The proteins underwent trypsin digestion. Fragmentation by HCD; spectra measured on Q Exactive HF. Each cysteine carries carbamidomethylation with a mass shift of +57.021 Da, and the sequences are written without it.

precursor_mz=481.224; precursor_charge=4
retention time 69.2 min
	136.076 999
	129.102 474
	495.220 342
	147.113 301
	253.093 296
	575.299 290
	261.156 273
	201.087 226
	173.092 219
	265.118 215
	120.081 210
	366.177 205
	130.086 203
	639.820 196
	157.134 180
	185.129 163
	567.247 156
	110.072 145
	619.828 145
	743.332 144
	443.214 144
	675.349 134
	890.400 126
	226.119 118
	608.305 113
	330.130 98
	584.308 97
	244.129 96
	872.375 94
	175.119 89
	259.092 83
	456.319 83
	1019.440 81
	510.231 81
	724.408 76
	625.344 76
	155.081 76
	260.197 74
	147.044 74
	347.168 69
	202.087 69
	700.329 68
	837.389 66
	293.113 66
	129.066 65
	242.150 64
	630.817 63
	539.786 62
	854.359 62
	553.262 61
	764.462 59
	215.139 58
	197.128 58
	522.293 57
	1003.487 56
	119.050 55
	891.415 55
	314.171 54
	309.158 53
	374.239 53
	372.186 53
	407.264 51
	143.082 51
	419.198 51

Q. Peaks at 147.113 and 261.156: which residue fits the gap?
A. The interval measures 114.043 and matches asparagine (N), residue mass 114.043.

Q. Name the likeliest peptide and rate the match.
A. DHIEIAENYHFYENK (near certain)

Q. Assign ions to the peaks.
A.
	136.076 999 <immonium Y>
	129.102 474 <y1-H2O+>
	495.220 342 <b4+>
	147.113 301 <y1+>
	253.093 296 <b2+>
	575.299 290 <?>
	261.156 273 <y2+>
	201.087 226 <internal-AE>
	173.092 219 <internal-AE-CO>
	265.118 215 <internal-YE-CO>
	120.081 210 <immonium F>
	366.177 205 <b3+>
	130.086 203 <y1-NH3+>
	639.820 196 <?>
	157.134 180 <?>
	185.129 163 <?>
	567.247 156 <?>
	110.072 145 <immonium H>
	619.828 145 <?>
	743.332 144 <?>
	443.214 144 <?>
	675.349 134 <?>
	890.400 126 <?>
	226.119 118 <?>
	608.305 113 <b5+>
	330.130 98 <?>
	584.308 97 <?>
	244.129 96 <y2-NH3+>
	872.375 94 <?>
	175.119 89 <?>
	259.092 83 <?>
	456.319 83 <?>
	1019.440 81 <?>
	510.231 81 <?>
	724.408 76 <?>
	625.344 76 <?>
	155.081 76 <?>
	260.197 74 <?>
	147.044 74 <?>
	347.168 69 <?>
	202.087 69 <?>
	700.329 68 <y5+>
	837.389 66 <y6+>
	293.113 66 <internal-YE>
	129.066 65 <?>
	242.150 64 <?>
	630.817 63 <?>
	539.786 62 <?>
	854.359 62 <?>
	553.262 61 <y4+>
	764.462 59 <?>
	215.139 58 <?>
	197.128 58 <?>
	522.293 57 <?>
	1003.487 56 <?>
	119.050 55 <?>
	891.415 55 <?>
	314.171 54 <?>
	309.158 53 <?>
	374.239 53 <?>
	372.186 53 <y3-H2O+>
	407.264 51 <?>
	143.082 51 <?>
	419.198 51 <y6++>
Looks chimeric with: IAEELQAAEDKVNHLNK (4+), giving b2+ at 185.13, b3+ at 314.17, y3+ at 374.24, b4+ at 443.21, y5+ at 625.34, y6+ at 724.41